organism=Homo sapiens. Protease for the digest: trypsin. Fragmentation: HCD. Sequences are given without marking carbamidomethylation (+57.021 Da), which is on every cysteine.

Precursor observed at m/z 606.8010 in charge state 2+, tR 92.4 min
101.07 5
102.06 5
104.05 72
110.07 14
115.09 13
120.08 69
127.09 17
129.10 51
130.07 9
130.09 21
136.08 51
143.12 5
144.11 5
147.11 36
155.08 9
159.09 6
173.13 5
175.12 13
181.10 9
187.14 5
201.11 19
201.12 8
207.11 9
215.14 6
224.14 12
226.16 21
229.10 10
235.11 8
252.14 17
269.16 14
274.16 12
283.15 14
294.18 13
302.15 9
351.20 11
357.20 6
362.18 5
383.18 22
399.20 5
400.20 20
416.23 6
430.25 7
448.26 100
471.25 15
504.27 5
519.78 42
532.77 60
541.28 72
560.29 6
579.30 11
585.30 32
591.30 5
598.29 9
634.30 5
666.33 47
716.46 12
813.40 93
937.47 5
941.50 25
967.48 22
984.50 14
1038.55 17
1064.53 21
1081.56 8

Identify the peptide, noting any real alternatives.
[Carbamyl]-MPKFSMPGFK (0.99)

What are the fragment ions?
| m/z | ion |
|---|---|
| 147.11 | y1 |
| 294.18 | y2 |
| 351.20 | y3 |
| 448.26 | y4 |
| 579.30 | y5 |
| 666.33 | y6 |
| 813.40 | y7 |
| 941.50 | y8 |
| 471.25 | y8(2+) |
| 1038.55 | y9 |
| 519.78 | y9(2+) |
| 400.20 | b3 |
| 634.30 | b5 |
| 383.18 | b6(2+) |
| 129.10 | y1-H2O |
| 130.09 | y1-NH3 |
| 430.25 | y4-H2O |
| 598.29 | p-NH3(2+) |
| 127.09 | internal-PG-CO |
| 155.08 | internal-PG |
| 201.11 | internal-MP-CO |
| 207.11 | internal-FS-CO |
| 226.16 | internal-PK |
| 229.10 | internal-MP |
| 235.11 | internal-FS |
| 302.15 | internal-PGF |
| 591.30 | internal-PKFSM |
| 104.05 | imm. M |
| 120.08 | imm. F |

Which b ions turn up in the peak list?
b3, b5 and b6.

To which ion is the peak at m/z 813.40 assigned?
The ion y7 gives the peak at m/z 813.40; it corresponds to the last 7 residues (FSMPGFK), charge 1+.

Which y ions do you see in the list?
y1, y2, y3, y4, y5, y6, y7, y8 and y9.

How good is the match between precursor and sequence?
With a calculated m/z of 606.7988, the error comes to +3.6 ppm.